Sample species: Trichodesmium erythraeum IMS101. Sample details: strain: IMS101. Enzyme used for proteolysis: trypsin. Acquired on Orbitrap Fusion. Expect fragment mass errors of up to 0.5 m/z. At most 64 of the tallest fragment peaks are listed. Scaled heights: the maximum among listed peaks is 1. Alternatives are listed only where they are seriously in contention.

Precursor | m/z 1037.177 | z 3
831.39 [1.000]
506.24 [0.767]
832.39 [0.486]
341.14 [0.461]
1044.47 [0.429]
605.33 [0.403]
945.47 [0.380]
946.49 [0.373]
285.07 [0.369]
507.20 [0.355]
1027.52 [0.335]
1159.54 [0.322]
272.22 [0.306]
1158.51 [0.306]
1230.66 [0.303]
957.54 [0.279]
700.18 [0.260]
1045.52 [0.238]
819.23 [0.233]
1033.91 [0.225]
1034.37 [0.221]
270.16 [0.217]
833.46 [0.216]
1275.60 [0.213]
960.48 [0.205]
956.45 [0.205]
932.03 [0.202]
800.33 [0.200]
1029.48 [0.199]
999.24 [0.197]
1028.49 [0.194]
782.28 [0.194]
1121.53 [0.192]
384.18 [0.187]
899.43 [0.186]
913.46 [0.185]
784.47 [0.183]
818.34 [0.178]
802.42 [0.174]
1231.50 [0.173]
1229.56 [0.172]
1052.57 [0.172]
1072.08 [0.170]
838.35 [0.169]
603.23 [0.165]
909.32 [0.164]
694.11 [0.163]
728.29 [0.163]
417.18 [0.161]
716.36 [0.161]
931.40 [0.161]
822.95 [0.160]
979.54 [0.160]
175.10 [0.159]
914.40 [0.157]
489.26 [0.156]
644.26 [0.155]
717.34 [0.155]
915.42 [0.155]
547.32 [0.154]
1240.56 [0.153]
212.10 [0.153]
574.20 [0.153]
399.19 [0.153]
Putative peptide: PATFWNTLIPNEYGFEANVNPEVPHPR
ID confidence: almost certain, 99%
PTMs: none
Theoretical neutral mass: 3108.5094 Da
Protein: Oxidoreductase, molybdopterin binding (Tery_0060, Q11AA1)
Protein positions: 265-291
Species: Trichodesmium erythraeum
Measured neutral mass: 3108.509 Da
What each peak is:
m/z 175.10: y1
m/z 272.22: y2
m/z 506.24: y4
m/z 605.33: y5
m/z 831.39: y7
m/z 945.47: y8
m/z 1158.51: y10
m/z 1229.56: y11
m/z 270.16: b3
m/z 417.18: b4
m/z 603.23: b5
m/z 818.34: b7
m/z 931.40: b8
m/z 489.26: y4-NH3
m/z 716.36: y6-H2O
m/z 399.19: b4-H2O
m/z 800.33: b7-H2O
m/z 913.46: b8-H2O
m/z 932.03: b16-H2O 2+
m/z 1027.52: b9-NH3 or y9-NH3
m/z 1033.91: y18 2+ or b18 2+
m/z 1044.47: b9 or y9
m/z 832.39: y7 iso1